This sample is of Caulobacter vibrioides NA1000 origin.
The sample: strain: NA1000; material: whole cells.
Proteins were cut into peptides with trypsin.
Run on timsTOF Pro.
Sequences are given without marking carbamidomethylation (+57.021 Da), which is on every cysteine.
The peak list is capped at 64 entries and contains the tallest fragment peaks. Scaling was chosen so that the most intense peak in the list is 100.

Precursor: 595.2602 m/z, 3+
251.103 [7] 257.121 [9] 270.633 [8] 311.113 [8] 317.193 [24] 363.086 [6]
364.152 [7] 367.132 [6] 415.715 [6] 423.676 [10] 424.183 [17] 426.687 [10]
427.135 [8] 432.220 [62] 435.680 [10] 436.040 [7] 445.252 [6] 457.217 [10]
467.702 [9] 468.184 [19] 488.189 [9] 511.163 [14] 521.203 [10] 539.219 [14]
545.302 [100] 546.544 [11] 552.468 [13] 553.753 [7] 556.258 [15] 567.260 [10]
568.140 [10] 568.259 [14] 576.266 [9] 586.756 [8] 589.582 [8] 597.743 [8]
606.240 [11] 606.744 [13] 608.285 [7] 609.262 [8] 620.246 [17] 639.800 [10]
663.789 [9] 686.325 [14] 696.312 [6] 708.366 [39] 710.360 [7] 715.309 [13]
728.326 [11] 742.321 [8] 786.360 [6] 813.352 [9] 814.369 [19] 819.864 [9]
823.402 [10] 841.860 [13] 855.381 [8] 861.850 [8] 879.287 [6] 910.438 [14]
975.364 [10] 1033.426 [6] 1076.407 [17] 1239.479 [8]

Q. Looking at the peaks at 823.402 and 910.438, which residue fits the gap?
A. The gap amounts to 87.036; the matching residue is serine (S) at residue mass 87.032.

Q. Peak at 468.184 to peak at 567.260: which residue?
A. That is a gap of 99.076, so it matches valine (V) (residue mass 99.068).

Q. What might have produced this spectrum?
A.
- TGN(+0.98)GHVFCSDYIDAAR (fairly high)

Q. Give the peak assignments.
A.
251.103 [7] [none] 257.121 [9] [none] 270.633 [8] [none] 311.113 [8] [none] 317.193 [24] [y3] 363.086 [6] [none]
364.152 [7] [none] 367.132 [6] [none] 415.715 [6] [none] 423.676 [10] [none] 424.183 [17] [none] 426.687 [10] [none]
427.135 [8] [none] 432.220 [62] [y4] 435.680 [10] [none] 436.040 [7] [none] 445.252 [6] [none] 457.217 [10] [none]
467.702 [9] [none] 468.184 [19] [b5] 488.189 [9] [none] 511.163 [14] [none] 521.203 [10] [none] 539.219 [14] [none]
545.302 [100] [y5] 546.544 [11] [none] 552.468 [13] [none] 553.753 [7] [none] 556.258 [15] [none] 567.260 [10] [b6]
568.140 [10] [none] 568.259 [14] [none] 576.266 [9] [none] 586.756 [8] [none] 589.582 [8] [prec-NH3+++] 597.743 [8] [none]
606.240 [11] [none] 606.744 [13] [none] 608.285 [7] [none] 609.262 [8] [y10++] 620.246 [17] [b11++] 639.800 [10] [none]
663.789 [9] [none] 686.325 [14] [none] 696.312 [6] [b7-H2O] 708.366 [39] [y6] 710.360 [7] [none] 715.309 [13] [none]
728.326 [11] [none] 742.321 [8] [none] 786.360 [6] [none] 813.352 [9] [y14++] 814.369 [19] [none] 819.864 [9] [none]
823.402 [10] [y7] 841.860 [13] [y15++] 855.381 [8] [none] 861.850 [8] [none] 879.287 [6] [none] 910.438 [14] [y8]
975.364 [10] [none] 1033.426 [6] [none] 1076.407 [17] [b10] 1239.479 [8] [b11]

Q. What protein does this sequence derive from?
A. Tryptophan halogenase superfamily protein (CCNA_02371, A0A0H3C9M7), residues 279 to 294.